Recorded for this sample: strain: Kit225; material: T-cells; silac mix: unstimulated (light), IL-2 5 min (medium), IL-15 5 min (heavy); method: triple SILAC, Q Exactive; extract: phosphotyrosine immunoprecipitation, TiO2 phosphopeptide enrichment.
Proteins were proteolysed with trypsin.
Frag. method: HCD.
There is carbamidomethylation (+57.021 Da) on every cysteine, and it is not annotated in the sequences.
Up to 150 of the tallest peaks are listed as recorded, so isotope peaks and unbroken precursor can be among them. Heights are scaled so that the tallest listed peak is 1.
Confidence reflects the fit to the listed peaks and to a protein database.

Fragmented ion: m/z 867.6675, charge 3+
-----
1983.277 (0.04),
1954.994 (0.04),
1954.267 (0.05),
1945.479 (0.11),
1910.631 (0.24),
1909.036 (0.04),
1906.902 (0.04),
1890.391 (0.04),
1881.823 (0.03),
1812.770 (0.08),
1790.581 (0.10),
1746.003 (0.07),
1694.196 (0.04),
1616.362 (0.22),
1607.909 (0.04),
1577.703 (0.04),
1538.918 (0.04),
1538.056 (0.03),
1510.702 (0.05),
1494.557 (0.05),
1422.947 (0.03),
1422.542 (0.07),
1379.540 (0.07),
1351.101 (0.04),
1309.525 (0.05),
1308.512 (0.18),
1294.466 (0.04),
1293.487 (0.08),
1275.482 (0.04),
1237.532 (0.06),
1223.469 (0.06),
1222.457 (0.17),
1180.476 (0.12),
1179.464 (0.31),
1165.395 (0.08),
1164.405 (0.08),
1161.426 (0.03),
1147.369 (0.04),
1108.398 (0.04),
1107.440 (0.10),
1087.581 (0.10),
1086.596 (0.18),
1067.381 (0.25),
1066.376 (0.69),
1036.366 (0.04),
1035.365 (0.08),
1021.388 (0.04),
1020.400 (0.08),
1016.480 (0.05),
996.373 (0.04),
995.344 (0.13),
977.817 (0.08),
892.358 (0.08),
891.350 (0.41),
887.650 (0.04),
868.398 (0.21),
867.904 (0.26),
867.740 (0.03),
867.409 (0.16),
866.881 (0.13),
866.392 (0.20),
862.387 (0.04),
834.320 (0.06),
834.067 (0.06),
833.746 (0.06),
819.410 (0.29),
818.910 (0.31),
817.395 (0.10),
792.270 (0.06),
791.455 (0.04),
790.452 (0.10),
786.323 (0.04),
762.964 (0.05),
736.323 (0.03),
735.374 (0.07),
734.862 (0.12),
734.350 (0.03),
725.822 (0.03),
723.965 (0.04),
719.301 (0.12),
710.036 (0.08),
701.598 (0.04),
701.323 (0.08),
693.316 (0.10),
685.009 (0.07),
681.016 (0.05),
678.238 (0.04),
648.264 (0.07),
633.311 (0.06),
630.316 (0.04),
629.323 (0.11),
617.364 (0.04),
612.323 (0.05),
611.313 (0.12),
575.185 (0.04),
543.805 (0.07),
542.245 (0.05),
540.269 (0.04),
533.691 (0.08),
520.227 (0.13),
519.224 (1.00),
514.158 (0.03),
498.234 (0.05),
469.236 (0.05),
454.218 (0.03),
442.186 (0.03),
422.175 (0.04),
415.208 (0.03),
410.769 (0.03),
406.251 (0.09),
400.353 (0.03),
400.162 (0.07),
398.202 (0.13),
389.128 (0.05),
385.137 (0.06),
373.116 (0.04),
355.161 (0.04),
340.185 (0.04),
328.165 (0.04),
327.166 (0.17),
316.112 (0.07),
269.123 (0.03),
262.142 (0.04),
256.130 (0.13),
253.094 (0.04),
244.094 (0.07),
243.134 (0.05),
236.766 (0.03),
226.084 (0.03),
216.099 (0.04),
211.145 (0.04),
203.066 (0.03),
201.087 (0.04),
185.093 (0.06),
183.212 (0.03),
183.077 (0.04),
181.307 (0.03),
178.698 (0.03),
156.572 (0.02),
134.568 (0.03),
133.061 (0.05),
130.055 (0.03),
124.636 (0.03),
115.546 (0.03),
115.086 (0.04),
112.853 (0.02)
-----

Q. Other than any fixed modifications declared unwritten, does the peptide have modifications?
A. No, none to report.

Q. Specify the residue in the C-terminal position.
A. Lysine, symbol K.

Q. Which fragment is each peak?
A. y(2) (262.142), y(3) (422.175), y(4) (519.224), y(5) (648.264), y(6) (719.301), y(7) (834.320), y(8) (891.350), y(9) (1020.400), y(10) (1107.440), y(11) (1222.457), y(12) (1293.487), y(13) (1422.542), b(2) (253.094), b(3) (400.162), b(8) (995.344), b(9) (1066.376), b(9)++ (533.691), b(10) (1179.464), b(11) (1308.512), b(12) (1379.540), b(13) (1494.557), y(12)-H2O (1275.482), b(21)-H2O++ (1161.426), internal EA-H2O (183.077), internal EA (201.087), internal SD (203.066), internal IE (243.134), internal GDA (244.094), internal EAD (316.112), internal PCD (373.116), y(4) M+1 (520.227), y(8) M+1 (892.358), b(9) M+1 (1067.381), b(10) M+1 (1180.476), y(11) M+1 (1223.469), b(11) M+1 (1309.525)

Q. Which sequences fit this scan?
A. DHFYSDDDAIEADSEGDAEPCDK
ID confidence: 0.99

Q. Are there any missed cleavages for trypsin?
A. Zero missed sites.

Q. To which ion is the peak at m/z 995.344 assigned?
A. The ion observed at m/z 995.344 is b(8). It represents the first 8 residues (DHFYSDDD), charge 1+.

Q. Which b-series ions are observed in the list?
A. b2, b3, b8, b9, b10, b11, b12 and b13.

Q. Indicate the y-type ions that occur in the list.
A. y2, y3, y4, y5, y6, y7, y8, y9, y10, y11, y12 and y13.